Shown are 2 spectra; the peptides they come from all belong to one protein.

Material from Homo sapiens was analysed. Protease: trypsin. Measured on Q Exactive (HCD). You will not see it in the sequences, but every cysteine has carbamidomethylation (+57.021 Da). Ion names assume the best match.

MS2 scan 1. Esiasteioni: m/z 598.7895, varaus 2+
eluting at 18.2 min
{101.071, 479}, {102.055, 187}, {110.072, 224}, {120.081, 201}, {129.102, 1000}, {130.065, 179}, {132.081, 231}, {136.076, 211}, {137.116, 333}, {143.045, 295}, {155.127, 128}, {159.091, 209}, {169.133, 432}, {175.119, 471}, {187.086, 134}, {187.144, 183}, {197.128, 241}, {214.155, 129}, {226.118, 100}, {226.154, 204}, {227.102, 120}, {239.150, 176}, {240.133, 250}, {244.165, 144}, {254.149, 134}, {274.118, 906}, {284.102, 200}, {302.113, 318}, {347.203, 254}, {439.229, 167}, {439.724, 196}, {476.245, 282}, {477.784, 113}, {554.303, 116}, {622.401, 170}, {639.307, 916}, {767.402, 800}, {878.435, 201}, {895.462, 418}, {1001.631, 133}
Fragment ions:
y1 +R	175.119
y3 +TA	347.203
y4 +E	476.245
y5 +Y	639.307
y6 +K	767.402
y7 +Q	895.462
b2 +DW	302.113
y7-NH3	878.435
y7-H2O^2	439.229
y7-NH3^2	439.724
b2-H2O	284.102
a2	274.118
imm Q	101.071
imm E	102.055
imm Y	136.076
imm W	159.091
Peptide: DWQKYETAR
Certainty: confident
Other contenders: none found

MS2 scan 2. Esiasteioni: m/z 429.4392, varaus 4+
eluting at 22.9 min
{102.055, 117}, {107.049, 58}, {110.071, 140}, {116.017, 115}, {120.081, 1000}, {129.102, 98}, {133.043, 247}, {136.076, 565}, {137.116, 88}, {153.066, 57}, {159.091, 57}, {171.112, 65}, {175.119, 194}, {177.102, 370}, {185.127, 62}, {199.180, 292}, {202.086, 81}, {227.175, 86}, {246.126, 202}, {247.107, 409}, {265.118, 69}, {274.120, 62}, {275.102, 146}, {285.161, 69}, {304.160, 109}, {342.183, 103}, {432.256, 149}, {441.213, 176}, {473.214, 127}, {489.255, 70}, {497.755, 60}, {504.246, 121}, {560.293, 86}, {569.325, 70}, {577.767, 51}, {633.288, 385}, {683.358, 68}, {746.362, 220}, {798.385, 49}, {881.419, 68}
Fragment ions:
y1 +R	175.119
y2 +E	304.160
y3 +K	432.256
y4^2 +H	285.161
y5 +N	683.358
y5^2	342.183
y6 +D	798.385
y7^2 +M[Oxidation]	473.214
y7-CH4SO	881.419
y7-CH4SO^2	441.213
b2-H2O	275.102
a1	102.055
a2	265.118
CI-CO internal	246.126
CI internal	274.120
imm H	110.071
imm F	120.081
imm C(cam)	133.043
imm Y	136.076
Peptide: EYGFCIM[Oxidation]DNHKER
Certainty: confident
Other contenders: none found

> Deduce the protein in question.
DNA topoisomerase 1 (TOP1, P11387).

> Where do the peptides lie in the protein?
EYGFCIMDNHKER (337-349), DWQKYETAR (440-448).

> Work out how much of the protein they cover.
Coverage = 22/765 residues = 3%.